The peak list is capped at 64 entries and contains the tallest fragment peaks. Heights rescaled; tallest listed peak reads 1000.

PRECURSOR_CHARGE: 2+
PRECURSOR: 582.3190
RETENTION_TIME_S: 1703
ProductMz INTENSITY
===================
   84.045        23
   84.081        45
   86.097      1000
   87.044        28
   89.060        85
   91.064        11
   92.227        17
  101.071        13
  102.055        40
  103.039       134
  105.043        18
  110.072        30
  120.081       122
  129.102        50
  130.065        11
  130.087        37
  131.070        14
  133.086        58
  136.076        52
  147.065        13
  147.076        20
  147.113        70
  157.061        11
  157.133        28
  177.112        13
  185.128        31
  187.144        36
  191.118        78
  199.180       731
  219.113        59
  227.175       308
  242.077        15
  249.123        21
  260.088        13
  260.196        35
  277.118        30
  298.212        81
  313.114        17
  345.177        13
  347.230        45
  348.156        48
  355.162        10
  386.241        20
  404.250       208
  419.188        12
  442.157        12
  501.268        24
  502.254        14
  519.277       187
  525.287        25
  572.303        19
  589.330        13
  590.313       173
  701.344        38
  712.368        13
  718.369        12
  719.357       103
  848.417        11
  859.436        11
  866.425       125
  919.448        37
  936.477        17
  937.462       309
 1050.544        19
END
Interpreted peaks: 84.045 is Imm-E-H2O; 84.081 is Imm-K-NH3; 86.097 is Imm-L/I; 102.055 is Imm-E; 120.081 is Imm-F; 129.102 is y1-H2O; 130.087 is y1-NH3; 147.113 is y1; 157.133 is int IA-CO; 185.128 is int IA; 191.118 is int AF-CO; 199.180 is a2; 219.113 is int AF; 227.175 is b2; 242.077 is int N(deam)GS-H2O; 249.123 is int FE-CO; 260.088 is int N(deam)GS; 260.196 is y2; 277.118 is int FE; 298.212 is b3; 347.230 is y3; 348.156 is int AFE; 386.241 is y4-H2O; 404.250 is y4; 501.268 is y5-H2O; 502.254 is y5-NH3; 519.277 is y5; 572.303 is y6-H2O; 590.313 is y6; 701.344 is y7-H2O; 719.357 is y7; 848.417 is y8-H2O; 866.425 is y8; 919.448 is y9-H2O; 937.462 is y9; 1050.544 is y10
Plausible peptides: {"IIAFEAN(deam)GSLK": "very high"}
PTMs: deamidation on N7 | Calculated mass: 1162.6234 Da | Precursor error: +0.0 ppm | Explained intensity: 85% | Backbone bonds with an ion: 10 of 10 | From protein: Apolipophorins (apolpp, Q9V496) | Position in protein: 1508-1518 | Neutral mass: 1162.623 Da | Order taken from the database: none

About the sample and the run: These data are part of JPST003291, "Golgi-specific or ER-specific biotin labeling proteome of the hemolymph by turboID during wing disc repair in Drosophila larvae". Species of origin: Drosophila melanogaster. Experimental condition: material: larval hemolymph; genotype: fat body Mgat2-V5-TurboID (Golgi-targeted); treatment: wing disc ablation. The proteins underwent trypsin digestion. Acquisition: HCD on Q Exactive.